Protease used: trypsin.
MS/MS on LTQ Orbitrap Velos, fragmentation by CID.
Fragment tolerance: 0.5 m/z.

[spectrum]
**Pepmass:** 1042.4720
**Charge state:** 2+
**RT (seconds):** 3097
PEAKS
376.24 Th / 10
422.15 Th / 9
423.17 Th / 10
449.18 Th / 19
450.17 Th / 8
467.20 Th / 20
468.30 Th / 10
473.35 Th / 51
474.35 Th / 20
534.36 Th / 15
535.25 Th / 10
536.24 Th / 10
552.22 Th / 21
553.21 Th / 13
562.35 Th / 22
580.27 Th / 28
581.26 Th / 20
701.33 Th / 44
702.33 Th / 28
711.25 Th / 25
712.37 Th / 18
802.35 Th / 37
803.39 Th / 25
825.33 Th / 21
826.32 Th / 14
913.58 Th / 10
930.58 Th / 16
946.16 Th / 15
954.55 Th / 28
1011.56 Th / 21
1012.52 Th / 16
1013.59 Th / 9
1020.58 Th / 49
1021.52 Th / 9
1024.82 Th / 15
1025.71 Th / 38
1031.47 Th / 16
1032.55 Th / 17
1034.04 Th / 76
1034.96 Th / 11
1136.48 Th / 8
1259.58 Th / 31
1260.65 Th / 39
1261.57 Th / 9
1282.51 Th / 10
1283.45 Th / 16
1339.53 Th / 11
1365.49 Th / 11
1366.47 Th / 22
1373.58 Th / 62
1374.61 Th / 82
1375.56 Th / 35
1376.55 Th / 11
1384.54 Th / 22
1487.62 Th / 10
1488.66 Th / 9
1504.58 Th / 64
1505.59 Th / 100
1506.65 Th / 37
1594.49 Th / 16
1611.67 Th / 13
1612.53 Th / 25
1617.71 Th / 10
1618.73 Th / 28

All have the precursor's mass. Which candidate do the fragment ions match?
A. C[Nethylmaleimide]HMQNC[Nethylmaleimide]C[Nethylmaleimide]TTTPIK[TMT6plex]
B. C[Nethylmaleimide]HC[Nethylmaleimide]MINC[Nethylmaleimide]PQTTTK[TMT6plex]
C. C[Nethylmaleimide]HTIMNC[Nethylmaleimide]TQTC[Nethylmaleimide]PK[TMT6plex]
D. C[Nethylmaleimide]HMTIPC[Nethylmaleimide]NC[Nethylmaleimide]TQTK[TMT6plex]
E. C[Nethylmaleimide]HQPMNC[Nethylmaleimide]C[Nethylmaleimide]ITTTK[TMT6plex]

Option C. Matched b and y ions by option: 1 for A, 2 for B, 16 for C, 3 for D and 3 for E.

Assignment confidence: confident, 99%
Peak annotations: 376.24 -> y1+ | 473.35 -> y2+ | 701.33 -> y3+ | 802.35 -> y4+ | 930.58 -> y5+ | 1031.47 -> y6+ | 1259.58 -> y7+ | 1373.58 -> y8+ | 1504.58 -> y9+ | 1617.71 -> y10+ | 467.20 -> b3+ | 580.27 -> b4+ | 711.25 -> b5+ | 825.33 -> b6+ | 1282.51 -> b9+ | 1611.67 -> b11+ | 1487.62 -> y9-NH3+ | 449.18 -> b3-H2O+ | 1136.48 -> b8-H2O+ | 1365.49 -> b10-H2O+ | 1366.47 -> b10-NH3+ | 1594.49 -> b11-NH3+ | 552.22 -> a4+ | 474.35 -> y2+ iso1 | 826.32 -> b6+ iso1 | 1488.66 -> y9-NH3+ iso1